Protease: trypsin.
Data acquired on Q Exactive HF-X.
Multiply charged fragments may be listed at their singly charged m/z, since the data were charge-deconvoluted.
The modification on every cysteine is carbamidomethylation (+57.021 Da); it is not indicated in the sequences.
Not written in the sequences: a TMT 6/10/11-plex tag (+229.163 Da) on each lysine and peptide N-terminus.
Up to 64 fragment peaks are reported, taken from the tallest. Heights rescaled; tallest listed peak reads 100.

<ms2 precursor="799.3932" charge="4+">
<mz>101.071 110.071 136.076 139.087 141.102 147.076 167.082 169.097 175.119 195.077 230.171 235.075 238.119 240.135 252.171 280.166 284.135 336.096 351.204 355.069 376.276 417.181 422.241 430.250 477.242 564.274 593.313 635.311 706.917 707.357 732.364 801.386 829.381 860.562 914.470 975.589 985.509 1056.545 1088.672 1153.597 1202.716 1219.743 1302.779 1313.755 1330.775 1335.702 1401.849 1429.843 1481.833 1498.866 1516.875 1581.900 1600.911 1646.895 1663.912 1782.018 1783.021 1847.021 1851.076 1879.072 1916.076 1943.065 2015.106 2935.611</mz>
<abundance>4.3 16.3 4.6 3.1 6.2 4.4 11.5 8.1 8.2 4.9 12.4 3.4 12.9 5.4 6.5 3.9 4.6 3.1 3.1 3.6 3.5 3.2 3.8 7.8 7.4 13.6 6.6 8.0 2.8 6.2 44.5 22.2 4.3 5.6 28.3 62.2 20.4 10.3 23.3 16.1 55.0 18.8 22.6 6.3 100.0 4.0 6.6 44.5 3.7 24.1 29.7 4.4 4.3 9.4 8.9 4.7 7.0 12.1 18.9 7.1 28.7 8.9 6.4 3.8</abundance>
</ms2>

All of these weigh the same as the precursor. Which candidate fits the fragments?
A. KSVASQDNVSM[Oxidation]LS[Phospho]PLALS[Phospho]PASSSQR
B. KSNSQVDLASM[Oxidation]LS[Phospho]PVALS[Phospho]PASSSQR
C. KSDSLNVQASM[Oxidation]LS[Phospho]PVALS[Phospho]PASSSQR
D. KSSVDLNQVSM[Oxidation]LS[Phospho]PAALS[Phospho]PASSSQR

Option D.

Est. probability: 0.99
Explained peaks: y1 at 175.119 | y4 at 477.242 | y5 at 564.274 | y6 at 635.311 | y7 at 732.364 | b4 at 860.562 | b5 at 975.589 | b6 at 1088.672 | b7 at 1202.716 | b8 at 1330.775 | b9 at 1429.843 | b10 at 1516.875 | b11 at 1663.912 | b15 2+ at 1056.545 | y8-H3PO4 at 801.386 | y9-H3PO4 at 914.470 | y10-H3PO4 at 985.509 | y12-H3PO4 at 1153.597 | b8-NH3 at 1313.755 | b9-NH3 2+ at 706.917 | b10-H2O at 1498.866 | b11-NH3 at 1646.895 | b14-H3PO4 at 1943.065 | a8 at 1302.779 | a9 at 1401.849 | internal PA-CO at 141.102 | internal PA at 169.097 | internal SM[Oxidation] at 235.075 | internal PAA at 240.135 | internal S[Phospho]PA at 336.096 | immonium Q at 101.071 | intact tag at 230.171